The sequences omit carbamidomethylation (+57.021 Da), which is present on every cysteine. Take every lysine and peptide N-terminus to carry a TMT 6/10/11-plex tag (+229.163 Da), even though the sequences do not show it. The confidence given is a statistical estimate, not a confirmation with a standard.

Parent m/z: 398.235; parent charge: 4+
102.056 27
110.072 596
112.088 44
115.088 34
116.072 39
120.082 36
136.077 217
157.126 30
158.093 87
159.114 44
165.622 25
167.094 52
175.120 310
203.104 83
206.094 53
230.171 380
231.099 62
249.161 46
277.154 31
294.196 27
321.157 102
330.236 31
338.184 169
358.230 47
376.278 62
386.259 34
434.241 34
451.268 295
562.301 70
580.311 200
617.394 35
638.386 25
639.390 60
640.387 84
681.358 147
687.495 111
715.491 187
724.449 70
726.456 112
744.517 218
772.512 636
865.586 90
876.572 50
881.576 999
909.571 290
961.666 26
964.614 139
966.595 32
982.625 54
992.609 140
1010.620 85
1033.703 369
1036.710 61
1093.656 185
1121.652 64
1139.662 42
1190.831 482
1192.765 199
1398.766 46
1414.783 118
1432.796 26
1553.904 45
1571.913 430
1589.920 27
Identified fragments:
175.120: y1
338.184: y2
451.268: y3
580.311: y4
681.358: y5
358.230: b1
715.491: b2
772.512: b3
909.571: b4
1010.620: b5
1139.662: b6
158.093: y1-NH3
321.157: y2-NH3
434.241: y3-NH3
562.301: y4-H2O
992.609: b5-H2O
1121.652: b6-H2O
330.236: a1
687.495: a2
744.517: a3
881.576: a4
982.625: a5
1589.920: p
203.104: int TE-CO
231.099: int TE
249.161: int LY-CO
277.154: int LY
102.056: Imm-E
110.072: Imm-H
112.088: Imm-R-NH3
136.077: Imm-Y
230.171: cleaved tag
Match: QKGHTELYR (almost certain, 99%)
PTMs: only the fixed ones
Calculated mass: 1588.9091 Da
Explained intensity: 65%
Order not fixed by the main ion series: none

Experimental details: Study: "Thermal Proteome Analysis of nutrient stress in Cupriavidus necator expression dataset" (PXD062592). Organism: Cupriavidus necator H16. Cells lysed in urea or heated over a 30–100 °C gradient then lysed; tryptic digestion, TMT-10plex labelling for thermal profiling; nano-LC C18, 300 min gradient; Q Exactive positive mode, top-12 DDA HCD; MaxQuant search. Sample conditions: strain: H16; material: cells. The digest was prepared with trypsin. Source instrument: Q Exactive. Where isotope peaks gave a fragment's charge, it was converted to its singly charged m/z.